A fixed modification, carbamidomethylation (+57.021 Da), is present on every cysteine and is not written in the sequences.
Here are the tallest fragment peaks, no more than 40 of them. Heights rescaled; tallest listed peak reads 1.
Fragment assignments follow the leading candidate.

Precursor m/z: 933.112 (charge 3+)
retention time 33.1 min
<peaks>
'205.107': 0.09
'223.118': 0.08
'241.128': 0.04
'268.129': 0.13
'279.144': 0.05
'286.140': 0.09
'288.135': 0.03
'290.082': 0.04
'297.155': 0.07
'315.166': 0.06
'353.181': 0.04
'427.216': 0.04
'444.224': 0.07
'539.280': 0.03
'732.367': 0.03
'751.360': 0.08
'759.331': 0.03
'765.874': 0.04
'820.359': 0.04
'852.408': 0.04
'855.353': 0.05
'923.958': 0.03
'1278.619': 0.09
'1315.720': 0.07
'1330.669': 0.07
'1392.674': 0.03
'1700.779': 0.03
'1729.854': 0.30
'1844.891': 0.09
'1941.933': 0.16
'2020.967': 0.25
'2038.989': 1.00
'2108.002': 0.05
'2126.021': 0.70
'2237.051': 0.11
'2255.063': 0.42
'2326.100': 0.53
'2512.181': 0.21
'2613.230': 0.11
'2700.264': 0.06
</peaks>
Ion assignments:
| m/z | ion |
|---|---|
| 1729.854 | y19 |
| 1844.891 | y20 |
| 1941.933 | y21 |
| 2038.989 | y22 |
| 2126.021 | y23 |
| 2255.063 | y24 |
| 2326.100 | y25 |
| 2512.181 | y26 |
| 2613.230 | y27 |
| 2700.264 | y28 |
| 286.140 | b3 |
| 759.331 | b7 |
| 2020.967 | y22-H2O |
| 2108.002 | y23-H2O |
| 2237.051 | y24-H2O |
| 268.129 | b3-H2O |
| 288.135 | internal TW |
First choice: PSTWAESPPDTVATENGSAAGASGGRPAR (90%)
Modifications: none
Formula: C116H181N37O44
Monoisotopic mass: 2796.3063 Da
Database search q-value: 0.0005
Observed mass: 2796.314 Da
Order taken from the database: T11-R29

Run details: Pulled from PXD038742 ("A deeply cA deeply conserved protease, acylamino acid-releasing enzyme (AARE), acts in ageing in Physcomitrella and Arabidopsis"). Experimental condition: organism: Physcomitrella patens. Cleavage enzyme: trypsin. Which instrument? Q Exactive.